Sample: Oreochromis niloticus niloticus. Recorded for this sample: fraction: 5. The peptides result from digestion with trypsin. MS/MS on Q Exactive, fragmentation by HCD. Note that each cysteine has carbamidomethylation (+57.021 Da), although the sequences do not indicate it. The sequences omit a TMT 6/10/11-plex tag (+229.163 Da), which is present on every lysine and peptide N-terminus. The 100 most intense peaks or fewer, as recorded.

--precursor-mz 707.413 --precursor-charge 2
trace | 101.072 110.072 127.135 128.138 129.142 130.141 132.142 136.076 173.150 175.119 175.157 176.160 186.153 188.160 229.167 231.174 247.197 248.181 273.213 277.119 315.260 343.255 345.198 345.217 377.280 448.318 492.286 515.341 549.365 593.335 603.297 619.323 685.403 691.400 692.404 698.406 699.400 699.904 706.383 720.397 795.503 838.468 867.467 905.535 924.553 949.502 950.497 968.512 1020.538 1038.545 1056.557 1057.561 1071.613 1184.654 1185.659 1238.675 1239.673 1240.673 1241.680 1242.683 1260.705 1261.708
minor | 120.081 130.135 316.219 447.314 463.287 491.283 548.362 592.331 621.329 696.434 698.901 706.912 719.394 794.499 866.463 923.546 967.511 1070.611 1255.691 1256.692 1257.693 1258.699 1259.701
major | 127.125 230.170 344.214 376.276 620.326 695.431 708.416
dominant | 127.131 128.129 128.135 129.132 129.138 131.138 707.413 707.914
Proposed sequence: NFEVFTAK [0.99]
Molecular formula: C61[13C]8H106N12[15N]2O17
Monoisotopic mass: 1412.8069 Da
Intensity explained: 88%
Backbone bonds with an ion: 7 of 7
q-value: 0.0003
Residues the ladder does not order: none
What each peak is: F immonium (120.081), reporter (127.125), reporter (127.131), reporter (127.135), reporter (128.129), reporter (128.135), reporter (128.138), reporter (129.132), reporter (129.138), reporter (129.142), reporter (130.135), reporter (130.141), reporter (131.138), reporter+i (132.142), intact tag (230.170), intact tag+i (231.174), int FE (277.119), a1 (316.219), b1 (344.214), b1+i (345.217), y1 (376.276), y1+i (377.280), y2 (447.314), y2+i (448.318), a2 (463.287), b2 (491.283), b2+i (492.286), y3 (548.362), y3+i (549.365), a3 (592.331), a3+i (593.335), b3-NH3 (603.297), b3 (620.326), b3+i (621.329), a4 (691.400), a4+i (692.404), y4 (695.431), y4+i (696.434), precursor-H2O^2 (698.406), precursor-NH3^2 (698.901), precursor-NH3^2+i (699.400), precursor-NH3^2+2i (699.904), precursor^2 (707.413), precursor^2+i (707.914), precursor^2+2i (708.416), b4 (719.394), b4+i (720.397), y5 (794.499), y5+i (795.503), a5 (838.468), b5 (866.463), b5+i (867.467), y6-H2O (905.535), y6 (923.546), y6+i (924.553), b6-H2O (949.502), b6-H2O+i (950.497), b6 (967.511), b6+i (968.512), b7-H2O (1020.538), b7 (1038.545), y7 (1070.611), y7+i (1071.613)